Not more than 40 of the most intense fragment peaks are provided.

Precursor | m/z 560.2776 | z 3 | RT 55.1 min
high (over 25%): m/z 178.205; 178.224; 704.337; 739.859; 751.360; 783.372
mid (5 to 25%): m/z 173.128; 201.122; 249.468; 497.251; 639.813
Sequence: ISAEDGLK[+114.0429]HEYFR
Reliability: 99%
Modified residues: a diglycine remnant of ubiquitin on K8
Mass error: -0.1 ppm
Backbone bonds with an ion: 6 of 12
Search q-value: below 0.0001
Annotated peaks: 783.372 y12^2+, 739.859 y11^2+, 704.337 y10^2+, 751.360 y5, 497.251 y6^2+, 201.122 b2, 173.128 a2, 639.813 y9^2+

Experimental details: The sample material stems from Homo sapiens. Sample conditions: strain: HEK293T; material: cells; extract: K-ε-GG ubiquitin remnant peptide enrichment. Peptides were generated by digestion with trypsin. MS2 spectra: HCD, acquired on Orbitrap Fusion Lumos.